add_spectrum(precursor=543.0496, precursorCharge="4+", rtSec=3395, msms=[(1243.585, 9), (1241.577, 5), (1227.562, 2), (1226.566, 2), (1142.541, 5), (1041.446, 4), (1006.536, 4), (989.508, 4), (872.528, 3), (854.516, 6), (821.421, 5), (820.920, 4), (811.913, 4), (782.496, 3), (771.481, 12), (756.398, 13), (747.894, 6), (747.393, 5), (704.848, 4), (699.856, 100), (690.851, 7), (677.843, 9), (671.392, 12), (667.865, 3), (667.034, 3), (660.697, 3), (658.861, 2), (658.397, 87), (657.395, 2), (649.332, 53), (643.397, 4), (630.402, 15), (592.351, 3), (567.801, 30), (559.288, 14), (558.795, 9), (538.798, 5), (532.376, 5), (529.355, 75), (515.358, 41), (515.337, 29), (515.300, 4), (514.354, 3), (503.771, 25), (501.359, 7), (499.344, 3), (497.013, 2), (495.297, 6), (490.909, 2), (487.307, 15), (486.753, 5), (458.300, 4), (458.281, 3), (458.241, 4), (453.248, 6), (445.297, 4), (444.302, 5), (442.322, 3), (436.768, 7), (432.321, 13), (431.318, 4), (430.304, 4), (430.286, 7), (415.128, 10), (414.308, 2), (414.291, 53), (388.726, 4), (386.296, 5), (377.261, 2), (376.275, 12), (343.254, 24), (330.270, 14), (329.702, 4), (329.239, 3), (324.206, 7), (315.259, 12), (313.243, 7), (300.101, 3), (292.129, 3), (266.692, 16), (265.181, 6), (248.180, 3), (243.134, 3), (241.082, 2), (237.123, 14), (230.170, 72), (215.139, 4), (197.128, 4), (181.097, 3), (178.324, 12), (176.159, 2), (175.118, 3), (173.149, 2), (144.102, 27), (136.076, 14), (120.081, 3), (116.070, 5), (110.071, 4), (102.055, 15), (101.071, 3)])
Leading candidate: (+229.16)-VK(+72.02)ELTYQTEEDRK(+229.16), probability 75%
Precursor neutral mass: 2168.169 Da
Fragment annotation: {"376.275": "y(1)", "532.376": "y(2)", "266.692": "y(2)²⁺", "324.206": "y(3)²⁺", "388.726": "y(4)²⁺", "453.248": "y(5)²⁺", "1006.536": "y(6)", "503.771": "y(6)²⁺", "567.801": "y(7)²⁺", "649.332": "y(8)²⁺", "699.856": "y(9)²⁺", "756.398": "y(10)²⁺", "820.920": "y(11)²⁺", "329.239": "b(1)", "529.355": "b(2)", "265.181": "b(2)²⁺", "658.397": "b(3)", "329.702": "b(3)²⁺", "771.481": "b(4)", "872.528": "b(5)", "436.768": "b(5)²⁺", "989.508": "y(6)-NH3", "558.795": "y(7)-H2O²⁺", "559.288": "y(7)-NH3²⁺", "690.851": "y(9)-H2O²⁺", "747.393": "y(10)-H2O²⁺", "811.913": "y(11)-H2O²⁺", "854.516": "b(5)-H2O", "501.359": "a(2)", "630.402": "a(3)", "538.798": "precursor-NH3⁴⁺", "197.128": "int(LT-H2O)", "215.139": "int(LT)", "243.134": "int(EL)", "292.129": "int(YQ)", "101.071": "immonium Q", "102.055": "immonium E", "136.076": "immonium Y", "230.170": "tag ion", "747.894": "y(10)-H2O²⁺ 13C", "821.421": "y(11)²⁺ 13C"}

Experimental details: The sample comes from Mus musculus. Recorded for this sample: strain: C57BL/6J; material: quadriceps muscle; extract: TiO2 phosphopeptide enrichment (acetyl-lysine flow-through); sex: female; mixed groups: young, aged, aged + Corylin, pooled reference. The sample was digested using trypsin. The peptides were measured on Orbitrap Fusion Lumos.